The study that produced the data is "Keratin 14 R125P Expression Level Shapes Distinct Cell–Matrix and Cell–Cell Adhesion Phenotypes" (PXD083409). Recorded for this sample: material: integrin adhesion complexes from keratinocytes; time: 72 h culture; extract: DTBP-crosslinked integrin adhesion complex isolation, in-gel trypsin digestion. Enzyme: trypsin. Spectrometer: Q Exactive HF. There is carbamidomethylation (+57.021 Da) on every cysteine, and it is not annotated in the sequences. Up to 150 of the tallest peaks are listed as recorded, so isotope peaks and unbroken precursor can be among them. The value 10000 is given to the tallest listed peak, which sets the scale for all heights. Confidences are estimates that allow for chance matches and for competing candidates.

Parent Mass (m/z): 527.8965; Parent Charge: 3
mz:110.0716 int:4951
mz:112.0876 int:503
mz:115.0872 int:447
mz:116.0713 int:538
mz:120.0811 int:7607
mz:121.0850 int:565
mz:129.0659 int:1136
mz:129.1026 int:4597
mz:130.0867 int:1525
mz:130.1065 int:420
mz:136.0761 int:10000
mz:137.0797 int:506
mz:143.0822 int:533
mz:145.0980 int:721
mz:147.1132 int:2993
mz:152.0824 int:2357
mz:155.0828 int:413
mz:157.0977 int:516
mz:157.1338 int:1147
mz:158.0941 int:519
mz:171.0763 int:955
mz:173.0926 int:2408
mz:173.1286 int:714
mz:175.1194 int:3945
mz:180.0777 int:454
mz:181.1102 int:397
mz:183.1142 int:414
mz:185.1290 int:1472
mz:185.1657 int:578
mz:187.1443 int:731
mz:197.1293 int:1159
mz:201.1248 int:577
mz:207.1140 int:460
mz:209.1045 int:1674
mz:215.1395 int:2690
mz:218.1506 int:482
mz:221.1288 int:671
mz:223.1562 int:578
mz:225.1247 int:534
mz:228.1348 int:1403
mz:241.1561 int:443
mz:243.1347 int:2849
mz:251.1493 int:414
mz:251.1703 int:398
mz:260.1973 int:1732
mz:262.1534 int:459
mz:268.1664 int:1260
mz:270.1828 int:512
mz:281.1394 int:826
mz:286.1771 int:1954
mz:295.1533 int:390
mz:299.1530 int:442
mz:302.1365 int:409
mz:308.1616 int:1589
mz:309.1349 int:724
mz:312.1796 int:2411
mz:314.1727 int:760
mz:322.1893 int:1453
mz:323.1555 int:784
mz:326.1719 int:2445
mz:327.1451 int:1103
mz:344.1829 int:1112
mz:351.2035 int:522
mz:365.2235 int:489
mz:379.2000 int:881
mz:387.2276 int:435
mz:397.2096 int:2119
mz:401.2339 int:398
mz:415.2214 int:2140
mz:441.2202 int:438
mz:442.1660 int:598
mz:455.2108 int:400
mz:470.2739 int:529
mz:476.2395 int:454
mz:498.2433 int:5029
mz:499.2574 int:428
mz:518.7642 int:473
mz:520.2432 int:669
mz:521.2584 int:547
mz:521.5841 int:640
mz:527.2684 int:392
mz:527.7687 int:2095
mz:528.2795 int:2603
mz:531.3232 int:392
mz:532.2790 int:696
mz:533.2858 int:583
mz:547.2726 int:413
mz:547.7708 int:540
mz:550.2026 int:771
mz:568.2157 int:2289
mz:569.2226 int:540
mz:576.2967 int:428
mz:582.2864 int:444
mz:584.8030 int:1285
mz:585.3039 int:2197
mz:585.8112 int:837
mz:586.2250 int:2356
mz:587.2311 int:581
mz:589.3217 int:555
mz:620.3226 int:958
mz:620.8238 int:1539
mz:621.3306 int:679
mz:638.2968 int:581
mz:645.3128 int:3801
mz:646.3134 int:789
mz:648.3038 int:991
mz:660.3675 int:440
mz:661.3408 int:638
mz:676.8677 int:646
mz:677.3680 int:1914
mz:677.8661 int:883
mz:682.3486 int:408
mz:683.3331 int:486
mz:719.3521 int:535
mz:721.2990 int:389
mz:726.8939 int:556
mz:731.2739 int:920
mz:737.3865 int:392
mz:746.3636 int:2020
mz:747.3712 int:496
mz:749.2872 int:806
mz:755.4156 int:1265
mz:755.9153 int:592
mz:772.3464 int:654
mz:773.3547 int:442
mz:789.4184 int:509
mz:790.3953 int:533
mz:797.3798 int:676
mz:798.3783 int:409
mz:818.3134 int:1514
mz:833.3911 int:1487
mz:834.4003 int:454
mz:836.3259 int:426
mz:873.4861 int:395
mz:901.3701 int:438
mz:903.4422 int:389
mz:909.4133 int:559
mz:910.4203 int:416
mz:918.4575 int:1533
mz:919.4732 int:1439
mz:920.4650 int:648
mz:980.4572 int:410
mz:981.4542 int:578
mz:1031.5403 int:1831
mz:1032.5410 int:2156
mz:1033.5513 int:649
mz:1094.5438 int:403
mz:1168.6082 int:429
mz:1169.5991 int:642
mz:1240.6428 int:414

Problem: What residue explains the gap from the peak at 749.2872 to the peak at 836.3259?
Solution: The peaks are 87.0387 apart, matching serine (S) with residue mass 87.0320.

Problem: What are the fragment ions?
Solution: 175.12 -> y1 +R, 312.18 -> y2 +H, 441.22 -> y3 +E, 498.24 -> y4 +G, 645.31 -> y5 +F, 323.16 -> y5^2+, 746.36 -> y6 +T, 833.39 -> y7 +S, 180.08 -> b1 +[Acetyl]-H, 327.15 -> b2 +F, 442.17 -> b3 +D, 586.23 -> b5 +GS, 749.29 -> b6 +Y, 836.33 -> b7 +S, 158.09 -> y1-NH3, 295.15 -> y2-NH3, 309.13 -> b2-H2O, 568.22 -> b5-H2O, 731.27 -> b6-H2O, 818.31 -> b7-H2O, 152.08 -> a1, 299.15 -> a2, 721.30 -> a6, 110.07 -> H immonium, 112.09 -> R-NH3 immonium, 120.08 -> F immonium, 136.08 -> Y immonium, 121.09 -> F immonium M+1, 137.08 -> Y immonium M+1, 569.22 -> b5-H2O M+1, 587.23 -> b5 M+1, 646.31 -> y5 M+1, 747.37 -> y6 M+1, 834.40 -> y7 M+1

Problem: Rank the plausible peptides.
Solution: [Acetyl]-HFDGSYSTFGEHR, 0.85